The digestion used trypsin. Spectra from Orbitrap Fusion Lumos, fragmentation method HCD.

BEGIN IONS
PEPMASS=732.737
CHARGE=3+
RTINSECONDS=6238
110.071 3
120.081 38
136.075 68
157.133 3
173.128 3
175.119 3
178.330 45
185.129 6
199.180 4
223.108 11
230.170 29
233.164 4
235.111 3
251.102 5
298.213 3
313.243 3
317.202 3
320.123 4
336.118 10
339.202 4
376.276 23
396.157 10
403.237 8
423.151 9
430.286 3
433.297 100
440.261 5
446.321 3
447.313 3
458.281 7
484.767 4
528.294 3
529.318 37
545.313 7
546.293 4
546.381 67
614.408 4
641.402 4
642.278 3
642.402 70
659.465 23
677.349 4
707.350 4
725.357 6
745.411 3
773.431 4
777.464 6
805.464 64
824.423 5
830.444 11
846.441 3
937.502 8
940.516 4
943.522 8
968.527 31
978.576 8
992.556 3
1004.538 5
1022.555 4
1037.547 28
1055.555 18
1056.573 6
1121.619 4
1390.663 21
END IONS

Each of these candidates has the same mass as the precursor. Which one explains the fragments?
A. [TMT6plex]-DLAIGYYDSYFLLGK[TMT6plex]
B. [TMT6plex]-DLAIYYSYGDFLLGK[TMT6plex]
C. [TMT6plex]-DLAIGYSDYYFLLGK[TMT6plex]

Which one? B, [TMT6plex]-DLAIYYSYGDFLLGK[TMT6plex]. Count the b and y ions that match: 8 for A, 12 for B and 8 for C.

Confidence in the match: 99%
Interpreted peaks: 120.081 -> imm F, 136.075 -> imm Y, 157.133 -> int LA-CO, 185.129 -> int LA, 223.108 -> int YS-CO, 230.170 -> tag ion, 251.102 -> int YS, 298.213 -> int LAI, 317.202 -> a1, 320.123 -> int GDF, 336.118 -> int YGD, 376.276 -> y1, 423.151 -> int SYGD, 430.286 -> a2, 433.297 -> y2, 458.281 -> b2, 529.318 -> b3, 546.381 -> y3, 614.408 -> a4, 642.402 -> b4, 659.465 -> y4, 805.464 -> b5, 968.527 -> b6, 978.576 -> y7, 1037.547 -> b7-H2O, 1055.555 -> b7, 1390.663 -> b10